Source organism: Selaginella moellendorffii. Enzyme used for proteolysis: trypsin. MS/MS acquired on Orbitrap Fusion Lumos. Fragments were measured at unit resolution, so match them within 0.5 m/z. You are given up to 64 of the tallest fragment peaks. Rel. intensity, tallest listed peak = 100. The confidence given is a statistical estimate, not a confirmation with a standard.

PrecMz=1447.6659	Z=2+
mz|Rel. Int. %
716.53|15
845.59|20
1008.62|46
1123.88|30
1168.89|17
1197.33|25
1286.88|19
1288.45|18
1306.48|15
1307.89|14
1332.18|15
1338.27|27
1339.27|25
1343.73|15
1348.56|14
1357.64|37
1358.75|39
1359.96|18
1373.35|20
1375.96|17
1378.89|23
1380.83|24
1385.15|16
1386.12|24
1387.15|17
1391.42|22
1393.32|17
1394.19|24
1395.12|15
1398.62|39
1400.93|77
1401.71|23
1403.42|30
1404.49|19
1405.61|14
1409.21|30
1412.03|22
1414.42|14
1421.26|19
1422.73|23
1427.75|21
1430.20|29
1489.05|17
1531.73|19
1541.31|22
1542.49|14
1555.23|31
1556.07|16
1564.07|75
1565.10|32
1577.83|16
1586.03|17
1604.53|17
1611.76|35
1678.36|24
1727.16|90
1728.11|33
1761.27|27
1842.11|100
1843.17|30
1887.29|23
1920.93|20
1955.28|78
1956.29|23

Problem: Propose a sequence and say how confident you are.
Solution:
#1 VPSTPVEMVLDYYNYDYEFAEPPR [very high]

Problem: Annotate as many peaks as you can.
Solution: 716.53 y6+, 845.59 y7+, 1008.62 y8+, 1123.88 y9+, 1168.89 b11+, 1286.88 y10+, 1306.48 y21++, 1398.62 y23++, 1400.93 y11+, 1564.07 y12+, 1565.10 y12+ M+1, 1727.16 y13+, 1728.11 y13+ M+1, 1842.11 y14+, 1843.17 y14+ M+1, 1887.29 b16+, 1955.28 y15+, 1956.29 y15+ M+1

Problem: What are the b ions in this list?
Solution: b11 and b16.